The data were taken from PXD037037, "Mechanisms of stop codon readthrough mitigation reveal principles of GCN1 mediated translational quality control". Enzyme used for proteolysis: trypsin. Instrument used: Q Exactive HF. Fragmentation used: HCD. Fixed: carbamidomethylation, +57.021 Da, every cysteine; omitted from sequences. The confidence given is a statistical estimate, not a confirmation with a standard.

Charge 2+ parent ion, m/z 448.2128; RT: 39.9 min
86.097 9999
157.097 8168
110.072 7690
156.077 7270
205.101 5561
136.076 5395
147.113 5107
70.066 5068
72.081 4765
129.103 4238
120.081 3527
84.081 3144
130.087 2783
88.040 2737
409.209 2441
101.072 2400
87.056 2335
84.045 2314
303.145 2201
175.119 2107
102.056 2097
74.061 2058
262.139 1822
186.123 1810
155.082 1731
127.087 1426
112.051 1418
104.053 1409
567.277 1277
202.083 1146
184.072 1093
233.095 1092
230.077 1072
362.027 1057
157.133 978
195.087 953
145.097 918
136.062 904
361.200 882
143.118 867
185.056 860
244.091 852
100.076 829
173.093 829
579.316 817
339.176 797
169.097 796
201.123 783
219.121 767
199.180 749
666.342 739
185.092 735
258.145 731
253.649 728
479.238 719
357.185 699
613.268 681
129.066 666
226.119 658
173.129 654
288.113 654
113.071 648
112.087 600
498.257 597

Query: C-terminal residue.
K, that is, lysine.

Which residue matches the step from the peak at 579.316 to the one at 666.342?
A gap of 87.026 fits serine (S), residue mass 87.032.

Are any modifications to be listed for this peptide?
No modifications to list.

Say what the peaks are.
147.11 = y1 | 262.14 = y2 | 409.21 = y3 | 579.32 = y5 | 666.34 = y6 | 230.08 = b2 | 129.10 = y1-H2O | 130.09 = y1-NH3 | 87.06 = a1 | 202.08 = a2 | 258.15 = int(SGI) | 84.08 = Imm-K-NH3 | 86.10 = Imm-L/I | 88.04 = Imm-D | 120.08 = Imm-F

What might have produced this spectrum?
NDSGIFDK (0.99)

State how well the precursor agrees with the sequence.
The calculated m/z is 448.2114, so the error is +3.1 ppm.

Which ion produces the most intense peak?
The identity of the m/z 86.097 peak is Imm-L/I: the immonium ion of leucine or isoleucine.

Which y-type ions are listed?
y1, y2, y3, y5 and y6.

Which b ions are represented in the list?
b2.